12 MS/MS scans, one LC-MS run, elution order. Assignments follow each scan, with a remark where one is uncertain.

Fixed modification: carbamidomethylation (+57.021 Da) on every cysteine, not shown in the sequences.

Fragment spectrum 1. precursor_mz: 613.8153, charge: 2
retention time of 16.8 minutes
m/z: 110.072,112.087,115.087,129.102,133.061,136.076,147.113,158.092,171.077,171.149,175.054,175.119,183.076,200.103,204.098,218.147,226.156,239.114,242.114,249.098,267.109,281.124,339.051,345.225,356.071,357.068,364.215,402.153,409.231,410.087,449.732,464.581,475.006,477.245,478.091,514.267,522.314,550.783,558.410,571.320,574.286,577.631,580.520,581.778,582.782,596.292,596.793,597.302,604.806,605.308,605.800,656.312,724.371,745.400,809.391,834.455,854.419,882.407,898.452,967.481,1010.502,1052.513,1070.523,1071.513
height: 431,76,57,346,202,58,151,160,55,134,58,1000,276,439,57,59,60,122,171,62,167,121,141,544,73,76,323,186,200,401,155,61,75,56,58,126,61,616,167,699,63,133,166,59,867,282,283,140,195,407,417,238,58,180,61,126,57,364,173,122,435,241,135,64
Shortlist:
* AQGNERPELGR 99%
Chemical formula: C49H83N19O18; Bond coverage: 5 of 10; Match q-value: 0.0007; Protein: Ankyrin repeat domain-containing protein 63 (Ankrd63, A2ARS0); Order not shown by the fragments: A1-Q2, G3-E5, P7-E8, L9-G10
Matched peaks:
* 175.119 = y1+
* 345.225 = y3+
* 571.320 = y5+
* 364.215 = y6++
* 514.267 = y9++
* 200.103 = b2+
* 656.312 = b6+
* 882.407 = b8+
* 1052.513 = b10+
* 158.092 = y1-NH3+
* 477.245 = y8-NH3++
* 1010.502 = y9-NH3+
* 183.076 = b2-NH3+
* 239.114 = b3-H2O+
* 604.806 = prec-H2O++
* 605.308 = prec-NH3++
* 112.087 = Imm-R-NH3

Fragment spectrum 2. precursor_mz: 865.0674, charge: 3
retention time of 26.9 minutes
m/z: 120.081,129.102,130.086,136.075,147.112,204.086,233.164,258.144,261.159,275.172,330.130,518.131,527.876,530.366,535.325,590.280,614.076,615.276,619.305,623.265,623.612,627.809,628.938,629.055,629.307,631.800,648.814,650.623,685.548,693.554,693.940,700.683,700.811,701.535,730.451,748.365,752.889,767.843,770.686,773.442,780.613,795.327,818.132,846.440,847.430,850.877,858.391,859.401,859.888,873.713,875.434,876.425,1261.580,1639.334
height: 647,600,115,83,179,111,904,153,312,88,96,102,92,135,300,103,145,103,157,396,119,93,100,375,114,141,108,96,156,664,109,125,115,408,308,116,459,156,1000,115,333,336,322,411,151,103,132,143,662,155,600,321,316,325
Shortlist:
* FIDKDQQPSGSEGEDDDAEAALKK 90%
Chemical formula: C108H169N29O45; Bond coverage: 8 of 23; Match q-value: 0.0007; Protein: THUMP domain-containing protein 1 (Thumpd1, Q99J36); Order not shown by the fragments: F1-I2, D3-D5, P8-S9, G10-E12, G13-D17, A18-E19, A20-K23
Matched peaks:
* 147.112 = y1+
* 530.366 = y5+
* 730.451 = y7+
* 1261.580 = y12+
* 767.843 = y15++
* 859.888 = y17++
* 261.159 = b2+
* 619.305 = b5+
* 875.434 = b7+
* 129.102 = y1-H2O+
* 130.086 = y1-NH3+
* 850.877 = y17-H2O++
* 858.391 = b7-NH3+
* 233.164 = a2+
* 847.430 = a7+
* 859.401 = prec-NH3+++
* 120.081 = Imm-F

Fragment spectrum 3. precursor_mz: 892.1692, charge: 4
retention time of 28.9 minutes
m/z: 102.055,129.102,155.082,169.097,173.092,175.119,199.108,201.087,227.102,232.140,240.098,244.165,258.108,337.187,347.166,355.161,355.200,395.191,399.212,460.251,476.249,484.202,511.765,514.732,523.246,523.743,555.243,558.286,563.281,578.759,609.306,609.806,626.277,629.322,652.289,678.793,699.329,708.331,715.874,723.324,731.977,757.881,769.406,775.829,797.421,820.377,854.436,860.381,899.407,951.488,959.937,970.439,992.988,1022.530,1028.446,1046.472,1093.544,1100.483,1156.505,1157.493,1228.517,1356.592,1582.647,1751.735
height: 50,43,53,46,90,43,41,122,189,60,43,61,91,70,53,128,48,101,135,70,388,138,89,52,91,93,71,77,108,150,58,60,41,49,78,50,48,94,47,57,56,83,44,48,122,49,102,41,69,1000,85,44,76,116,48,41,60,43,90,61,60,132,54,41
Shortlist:
* AEPEKSEGAAEEQPEPAPAPEQEAAAPGPAAGGEAPK 90%
Chemical formula: C151H233N41O59; Bond coverage: 14 of 36; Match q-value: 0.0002; Protein: Brain acid soluble protein 1 (Basp1, Q91XV3); Order not shown by the fragments: A1-E2, P3-A9, P14-A19, P20-A24, P29-A30, G32-A35, P36-K37
Matched peaks:
* 244.165 = y2+
* 558.286 = y6+
* 629.322 = y7+
* 797.421 = y9+
* 399.212 = y9++
* 854.436 = y10+
* 951.488 = y11+
* 476.249 = y11++
* 1022.530 = y12+
* 511.765 = y12++
* 1093.544 = y13+
* 201.087 = b2+
* 899.407 = b9+
* 970.439 = b10+
* 1228.517 = b12+
* 1356.592 = b13+
* 678.793 = b13++
* 959.937 = b19++
* 129.102 = y1-H2O+
* 173.092 = a2+
* 155.082 = int. PG
* 169.097 = int. PA
* 199.108 = int. EP-CO
* 227.102 = int. EP
* 240.098 = int. EQ-H2O
* 258.108 = int. EQ
* 337.187 = int. PAPA
* 355.161 = int. EQP
* 355.200 = int. PEK
* 395.191 = int. PEPA
* 484.202 = int. EEQP
* 555.243 = int. PEQEA
* 563.281 = int. PEPAPA
* 626.277 = int. PEQEAA
* 652.289 = int. PAPEQE
* 102.055 = Imm-E

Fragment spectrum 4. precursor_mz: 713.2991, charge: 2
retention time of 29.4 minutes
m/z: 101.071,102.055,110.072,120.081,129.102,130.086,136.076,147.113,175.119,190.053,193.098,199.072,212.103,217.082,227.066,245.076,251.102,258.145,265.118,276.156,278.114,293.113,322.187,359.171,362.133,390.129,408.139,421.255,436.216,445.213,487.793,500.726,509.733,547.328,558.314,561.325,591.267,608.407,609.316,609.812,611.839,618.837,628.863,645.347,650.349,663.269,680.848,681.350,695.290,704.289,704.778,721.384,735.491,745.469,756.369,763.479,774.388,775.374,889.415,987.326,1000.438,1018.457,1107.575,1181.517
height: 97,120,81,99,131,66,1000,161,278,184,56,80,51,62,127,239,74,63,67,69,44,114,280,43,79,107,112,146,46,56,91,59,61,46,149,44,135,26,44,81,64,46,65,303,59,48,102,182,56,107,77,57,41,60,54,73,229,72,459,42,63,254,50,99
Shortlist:
* EDYEDESHVFR 99%
Chemical formula: C61H84N16O24; Bond coverage: 9 of 10; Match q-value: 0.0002; Protein: Intracellular hyaluronan-binding protein 4 (Habp4, Q9JKS5); Order not shown by the fragments: E1-D2
Matched peaks:
* 175.119 = y1+
* 322.187 = y2+
* 421.255 = y3+
* 558.314 = y4+
* 645.347 = y5+
* 774.388 = y6+
* 889.415 = y7+
* 445.213 = y7++
* 1018.457 = y8+
* 509.733 = y8++
* 1181.517 = y9+
* 591.267 = y9++
* 245.076 = b2+
* 408.139 = b3+
* 1000.438 = y8-H2O+
* 500.726 = y8-H2O++
* 227.066 = b2-H2O+
* 390.129 = b3-H2O+
* 987.326 = b8-H2O+
* 102.055 = a1+
* 217.082 = a2+
* 704.289 = prec-H2O++
* 265.118 = int. YE-CO
* 293.113 = int. YE
* 110.072 = Imm-H
* 120.081 = Imm-F
* 136.076 = Imm-Y

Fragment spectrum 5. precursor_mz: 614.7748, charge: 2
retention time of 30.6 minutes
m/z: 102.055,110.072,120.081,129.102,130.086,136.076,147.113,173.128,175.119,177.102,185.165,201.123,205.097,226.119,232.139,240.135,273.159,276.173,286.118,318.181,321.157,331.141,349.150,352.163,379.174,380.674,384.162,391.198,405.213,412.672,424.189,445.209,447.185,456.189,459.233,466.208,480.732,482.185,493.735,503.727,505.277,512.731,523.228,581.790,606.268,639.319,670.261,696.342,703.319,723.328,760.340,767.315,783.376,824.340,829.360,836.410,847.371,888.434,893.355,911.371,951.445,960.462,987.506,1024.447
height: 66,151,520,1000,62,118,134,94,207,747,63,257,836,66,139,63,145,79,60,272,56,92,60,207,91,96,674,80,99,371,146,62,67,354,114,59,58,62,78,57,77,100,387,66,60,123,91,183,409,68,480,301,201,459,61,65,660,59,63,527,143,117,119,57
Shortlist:
* GFLSGPM[Oxidation]GSGM[Oxidation]R 99%
Chemical formula: C50H81N15O17S2; Bond coverage: 9 of 11; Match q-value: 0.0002; Protein: Myelin expression factor 2 (Myef2, Q8C854); Order not shown by the fragments: G1-F2, G10-M11
Matched peaks:
* 175.119 = y1+
* 379.174 = y3+
* 466.208 = y4+
* 523.228 = y5+
* 670.261 = y6+
* 767.315 = y7+
* 384.162 = y7++
* 824.340 = y8+
* 412.672 = y8++
* 911.371 = y9+
* 456.189 = y9++
* 1024.447 = y10+
* 512.731 = y10++
* 205.097 = b2+
* 318.181 = b3+
* 405.213 = b4+
* 459.233 = y5-CH4SO+
* 703.319 = y7-CH4SO+
* 352.163 = y7-CH4SO++
* 760.340 = y8-CH4SO+
* 380.674 = y8-CH4SO++
* 847.371 = y9-CH4SO+
* 893.355 = y9-H2O+
* 424.189 = y9-CH4SO++
* 447.185 = y9-H2O++
* 480.732 = y10-CH4SO++
* 503.727 = y10-H2O++
* 177.102 = a2+
* 606.268 = prec-NH3++
* 173.128 = int. LS-CO
* 201.123 = int. LS
* 120.081 = Imm-F

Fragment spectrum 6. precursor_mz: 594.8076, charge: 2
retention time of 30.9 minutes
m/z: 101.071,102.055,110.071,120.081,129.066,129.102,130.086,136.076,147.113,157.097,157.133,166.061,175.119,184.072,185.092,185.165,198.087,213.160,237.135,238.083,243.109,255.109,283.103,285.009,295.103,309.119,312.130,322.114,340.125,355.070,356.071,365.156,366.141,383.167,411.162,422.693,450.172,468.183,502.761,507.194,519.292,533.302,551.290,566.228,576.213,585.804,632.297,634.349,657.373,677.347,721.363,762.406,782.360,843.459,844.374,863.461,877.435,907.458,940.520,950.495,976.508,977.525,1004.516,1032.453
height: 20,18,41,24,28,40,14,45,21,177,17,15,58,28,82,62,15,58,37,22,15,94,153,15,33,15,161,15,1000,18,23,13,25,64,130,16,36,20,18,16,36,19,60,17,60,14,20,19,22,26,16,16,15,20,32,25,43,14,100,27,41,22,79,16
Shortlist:
* SPPSVQSLAM[Oxidation]R 90%
Chemical formula: C49H85N15O17S; Bond coverage: 5 of 10; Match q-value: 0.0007; Protein: Histone-lysine N-methyltransferase EHMT2 (Ehmt2, Q9Z148); Order not shown by the fragments: S4-V5, Q6-M10
Matched peaks:
* 175.119 = y1+
* 721.363 = y6+
* 907.458 = y8+
* 1004.516 = y9+
* 502.761 = y9++
* 551.290 = y10++
* 185.092 = b2+
* 940.520 = y9-CH4SO+
* 519.292 = y10-CH4SO++
* 950.495 = b10-CH4SO+
* 157.097 = a2+
* 585.804 = prec-H2O++
* 101.071 = Imm-Q

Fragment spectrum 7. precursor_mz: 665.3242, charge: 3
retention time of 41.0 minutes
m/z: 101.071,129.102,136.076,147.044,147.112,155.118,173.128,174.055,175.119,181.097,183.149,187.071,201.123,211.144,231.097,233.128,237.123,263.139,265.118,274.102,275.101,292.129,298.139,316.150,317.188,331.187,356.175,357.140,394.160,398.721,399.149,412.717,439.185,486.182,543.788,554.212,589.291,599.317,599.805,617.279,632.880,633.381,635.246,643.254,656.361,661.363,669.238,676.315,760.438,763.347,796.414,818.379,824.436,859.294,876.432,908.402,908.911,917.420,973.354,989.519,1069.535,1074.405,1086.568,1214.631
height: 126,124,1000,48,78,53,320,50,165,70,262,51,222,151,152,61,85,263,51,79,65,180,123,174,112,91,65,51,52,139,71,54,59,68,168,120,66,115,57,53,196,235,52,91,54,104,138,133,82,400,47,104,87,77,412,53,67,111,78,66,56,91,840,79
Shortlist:
* LSDATEYQPILSSYNHR 99%
Chemical formula: C87H132N24O30; Bond coverage: 10 of 16; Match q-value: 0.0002; Protein: Regulation of nuclear pre-mRNA domain-containing protein 2 (Rprd2, Q6NXI6); Order not shown by the fragments: L1-S2, A4-E6, S13-H16
Matched peaks:
* 175.119 = y1+
* 676.315 = y5+
* 763.347 = y6+
* 876.432 = y7+
* 989.519 = y8+
* 1086.568 = y9+
* 543.788 = y9++
* 1214.631 = y10+
* 201.123 = b2+
* 316.150 = b3+
* 617.279 = b6+
* 908.402 = b8+
* 1069.535 = y9-NH3+
* 298.139 = b3-H2O+
* 173.128 = a2+
* 183.149 = int. PI-CO
* 187.071 = int. DA
* 211.144 = int. PI
* 231.097 = int. TE
* 274.102 = int. SDA
* 292.129 = int. YQ
* 394.160 = int. TEY
* 101.071 = Imm-Q
* 136.076 = Imm-Y

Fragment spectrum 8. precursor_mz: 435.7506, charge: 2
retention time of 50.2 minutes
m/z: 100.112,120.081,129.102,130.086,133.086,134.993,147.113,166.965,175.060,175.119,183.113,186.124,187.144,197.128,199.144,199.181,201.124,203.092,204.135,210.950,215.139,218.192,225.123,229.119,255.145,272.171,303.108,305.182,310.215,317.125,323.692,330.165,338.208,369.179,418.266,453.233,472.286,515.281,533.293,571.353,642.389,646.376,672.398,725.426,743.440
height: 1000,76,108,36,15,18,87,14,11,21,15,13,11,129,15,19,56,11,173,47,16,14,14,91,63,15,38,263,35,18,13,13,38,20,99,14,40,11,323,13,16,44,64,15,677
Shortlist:
* [Gln->pyro-Glu]-QLIDITGK 99%
Chemical formula: C39H67N9O13; Bond coverage: 6 of 7; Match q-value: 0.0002; Order not shown by the fragments: Q1-L2
Matched peaks:
* 147.113 = y1+
* 204.135 = y2+
* 305.182 = y3+
* 418.266 = y4+
* 533.293 = y5+
* 646.376 = y6+
* 323.692 = y6++
* 225.123 = b2+
* 338.208 = b3+
* 453.233 = b4+
* 129.102 = y1-H2O+
* 130.086 = y1-NH3+
* 186.124 = y2-H2O+
* 201.124 = y4-NH3++
* 515.281 = y5-H2O+
* 197.128 = a2+
* 310.215 = a3+
* 330.165 = int. DIT

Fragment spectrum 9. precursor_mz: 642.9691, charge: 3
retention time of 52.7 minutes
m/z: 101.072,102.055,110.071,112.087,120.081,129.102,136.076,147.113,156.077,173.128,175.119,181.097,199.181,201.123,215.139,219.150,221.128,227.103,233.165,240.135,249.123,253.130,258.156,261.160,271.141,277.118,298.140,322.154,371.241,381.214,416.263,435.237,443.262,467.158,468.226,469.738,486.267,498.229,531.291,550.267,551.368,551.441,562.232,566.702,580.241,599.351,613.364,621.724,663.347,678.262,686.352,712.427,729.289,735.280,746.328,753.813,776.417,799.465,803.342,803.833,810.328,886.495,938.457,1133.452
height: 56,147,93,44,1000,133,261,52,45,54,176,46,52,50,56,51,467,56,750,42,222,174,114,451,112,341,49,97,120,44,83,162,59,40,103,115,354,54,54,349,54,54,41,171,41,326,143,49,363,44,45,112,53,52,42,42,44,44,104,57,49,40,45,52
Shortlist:
* TFDM[Oxidation]HSLESSLIDIM[Oxidation]R 90%
Chemical formula: C81H131N21O29S2; Bond coverage: 7 of 15; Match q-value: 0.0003; Protein: Cytoplasmic polyadenylation element-binding protein 4 (Cpeb4, Q7TN98); Order not shown by the fragments: T1-F2, D3-S6, L7-L11
Matched peaks:
* 175.119 = y1+
* 322.154 = y2+
* 435.237 = y3+
* 550.267 = y4+
* 663.347 = y5+
* 249.123 = b2+
* 735.280 = b6+
* 258.156 = y2-CH4SO+
* 371.241 = y3-CH4SO+
* 486.267 = y4-CH4SO+
* 599.351 = y5-CH4SO+
* 799.465 = y7-CH4SO+
* 886.495 = y8-CH4SO+
* 1133.452 = b10-H2O+
* 221.128 = a2+
* 102.055 = Imm-E
* 110.071 = Imm-H
* 112.087 = Imm-R-NH3
* 120.081 = Imm-F

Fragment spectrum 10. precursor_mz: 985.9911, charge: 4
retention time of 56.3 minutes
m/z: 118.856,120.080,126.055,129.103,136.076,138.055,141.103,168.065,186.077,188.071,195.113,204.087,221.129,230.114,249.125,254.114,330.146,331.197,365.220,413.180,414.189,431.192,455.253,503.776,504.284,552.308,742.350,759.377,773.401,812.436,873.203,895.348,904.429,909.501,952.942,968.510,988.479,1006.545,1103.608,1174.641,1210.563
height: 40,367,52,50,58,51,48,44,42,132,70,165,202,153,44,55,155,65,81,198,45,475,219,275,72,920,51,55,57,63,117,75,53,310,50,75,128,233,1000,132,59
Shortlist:
* QAFTPSSTM[Oxidation]MEVFLQEKPPAVATSTAAPPPPSSPLPSK 30%
* QAFTPSSTMM[Oxidation]EVFLQEKPPAVATSTAAPPPPSSPLPSK 30%
Matched peaks for the leading candidate:
* 331.197 = y3+
* 812.436 = y8+
* 909.501 = y9+
* 455.253 = y9++
* 1006.545 = y10+
* 503.776 = y10++
* 1103.608 = y11+
* 552.308 = y11++
* 1174.641 = y12+
* 129.103 = y1-H2O+
* 330.146 = b3-NH3+
* 431.192 = b4-NH3+
* 195.113 = int. PP
* 120.080 = Imm-F

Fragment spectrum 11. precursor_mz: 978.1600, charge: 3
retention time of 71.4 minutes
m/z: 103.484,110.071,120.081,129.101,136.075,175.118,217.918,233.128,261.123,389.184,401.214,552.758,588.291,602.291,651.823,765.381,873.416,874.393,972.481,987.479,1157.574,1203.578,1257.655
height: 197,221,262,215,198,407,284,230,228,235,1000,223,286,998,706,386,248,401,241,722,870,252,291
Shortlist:
* HVDAHATLSDGVVVQVM[Oxidation]GLLSNSGQPER 90%
Chemical formula: C123H202N38O43S; Bond coverage: 9 of 27; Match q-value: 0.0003; Protein: Ras GTPase-activating protein-binding protein 2 (G3bp2, P97379); Order not shown by the fragments: H1-G11, V14-Q15, V16-M17, G18-L19, S21-Q25, P26-E27
Matched peaks:
* 175.118 = y1+
* 401.214 = y3+
* 874.393 = y8+
* 987.479 = y9+
* 1157.574 = y11+
* 552.758 = b11++
* 1203.578 = b12+
* 602.291 = b12++
* 651.823 = b13++
* 765.381 = b15++
* 972.481 = prec-NH3+++
* 110.071 = Imm-H

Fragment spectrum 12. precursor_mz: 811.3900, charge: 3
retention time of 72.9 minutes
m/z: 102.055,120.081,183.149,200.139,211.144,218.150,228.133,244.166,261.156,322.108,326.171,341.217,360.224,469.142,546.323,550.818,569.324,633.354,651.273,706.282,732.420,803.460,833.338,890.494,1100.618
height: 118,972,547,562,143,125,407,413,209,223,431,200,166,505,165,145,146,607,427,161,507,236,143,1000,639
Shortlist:
* SSM[Oxidation]M[Oxidation]PGFFSDVNPLSAVSSVVNK 90%
Chemical formula: C105H166N26O36S2; Bond coverage: 10 of 22; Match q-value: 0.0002; Protein: Protein piccolo (Pclo, Q9QYX7); Order not shown by the fragments: S1-M3, P5-N12, P13-L14, S19-V20, N22-K23
Matched peaks:
* 261.156 = y2+
* 360.224 = y3+
* 546.323 = y5+
* 633.354 = y6+
* 732.420 = y7+
* 803.460 = y8+
* 890.494 = y9+
* 1100.618 = y11+
* 550.818 = y11++
* 322.108 = b3+
* 469.142 = b4+
* 706.282 = b7-CH4SO+
* 183.149 = int. PL-CO
* 211.144 = int. PL
* 651.273 = int. PGFFSD
* 120.081 = Imm-F

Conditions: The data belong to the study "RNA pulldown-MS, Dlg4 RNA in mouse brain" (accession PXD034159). This sample is of Mus musculus origin. The study aims to find brain RNA-binding proteins that prefer m6A-modified RNA. Biotinylated RNA baits from a known m6A site in the Dlg4 (PSD-95) mRNA 3'-UTR, carrying m6A or unmodified A, were used for pulldowns from mouse brain lysate. Enrichment was compared against the A-RNA and no-RNA pulldowns. Recorded for this sample: material: brain lysate; extract: RNA pulldown eluate (biotin elution). The peptides come from proteins digested with trypsin. Spectrometer: Q Exactive HF.